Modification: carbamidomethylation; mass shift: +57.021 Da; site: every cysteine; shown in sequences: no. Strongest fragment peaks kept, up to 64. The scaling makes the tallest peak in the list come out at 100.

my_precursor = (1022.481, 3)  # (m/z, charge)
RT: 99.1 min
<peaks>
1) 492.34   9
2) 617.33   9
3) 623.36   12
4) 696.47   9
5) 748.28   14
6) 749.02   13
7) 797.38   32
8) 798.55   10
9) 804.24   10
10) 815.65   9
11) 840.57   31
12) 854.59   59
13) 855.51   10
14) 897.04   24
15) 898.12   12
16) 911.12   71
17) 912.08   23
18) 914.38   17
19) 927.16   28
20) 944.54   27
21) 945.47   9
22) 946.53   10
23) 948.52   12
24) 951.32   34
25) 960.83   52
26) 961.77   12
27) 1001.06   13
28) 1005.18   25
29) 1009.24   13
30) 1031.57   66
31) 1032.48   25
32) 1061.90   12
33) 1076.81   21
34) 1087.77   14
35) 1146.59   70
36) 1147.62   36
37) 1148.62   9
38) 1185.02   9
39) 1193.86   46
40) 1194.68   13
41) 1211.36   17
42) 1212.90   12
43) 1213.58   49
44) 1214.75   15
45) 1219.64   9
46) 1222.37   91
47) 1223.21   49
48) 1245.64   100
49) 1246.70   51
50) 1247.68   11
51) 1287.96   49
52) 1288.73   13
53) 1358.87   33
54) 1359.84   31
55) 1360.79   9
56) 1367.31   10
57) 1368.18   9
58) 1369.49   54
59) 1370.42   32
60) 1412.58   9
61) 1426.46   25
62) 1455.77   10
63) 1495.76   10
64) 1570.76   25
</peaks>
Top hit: SQLYMGPDLADLEDHLVDSFTSYLSAR, carrying a sodium ion in place of a proton (+21.982 Da) at an undetermined site
Est. probability: 0.90
Source protein: p22 protein (Tb06.4M18.910, Q584R4)
Position in protein: 167-193
Observed mass: 3064.421 Da
What each peak is:
<peaks>
1) 492.34   9 b4
2) 617.33   9 none
3) 623.36   12 b5
4) 696.47   9 y6
5) 748.28   14 y13++
6) 749.02   13 none
7) 797.38   32 y7
8) 798.55   10 y7 isotope
9) 804.24   10 none
10) 815.65   9 none
11) 840.57   31 none
12) 854.59   59 b15++
13) 855.51   10 none
14) 897.04   24 none
15) 898.12   12 none
16) 911.12   71 b16++
17) 912.08   23 none
18) 914.38   17 none
19) 927.16   28 y16++
20) 944.54   27 y8
21) 945.47   9 y8 isotope
22) 946.53   10 none
23) 948.52   12 none
24) 951.32   34 none
25) 960.83   52 b17++
26) 961.77   12 none
27) 1001.06   13 none
28) 1005.18   25 none
29) 1009.24   13 b18-H2O++
30) 1031.57   66 y9
31) 1032.48   25 y9 isotope
32) 1061.90   12 b19++
33) 1076.81   21 none
34) 1087.77   14 y19++
35) 1146.59   70 y10
36) 1147.62   36 y10 isotope
37) 1148.62   9 none
38) 1185.02   9 none
39) 1193.86   46 y21++
40) 1194.68   13 none
41) 1211.36   17 none
42) 1212.90   12 none
43) 1213.58   49 b11
44) 1214.75   15 b11 isotope
45) 1219.64   9 none
46) 1222.37   91 y22++
47) 1223.21   49 none
48) 1245.64   100 y11
49) 1246.70   51 y11 isotope
50) 1247.68   11 none
51) 1287.96   49 y23++
52) 1288.73   13 none
53) 1358.87   33 y12
54) 1359.84   31 y12 isotope
55) 1360.79   9 none
56) 1367.31   10 b24++
57) 1368.18   9 none
58) 1369.49   54 y24++
59) 1370.42   32 none
60) 1412.58   9 none
61) 1426.46   25 none
62) 1455.77   10 b13
63) 1495.76   10 y13
64) 1570.76   25 b14
</peaks>

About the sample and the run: The sample originates from Trypanosoma brucei brucei TREU927. Experimental condition: strain: TREU927; material: affinity-purified mitoribosomal small subunit assembly intermediate. Protein cleavage by trypsin. Run on LTQ Orbitrap Elite. MS2 resolution: low (0.5 m/z tolerance).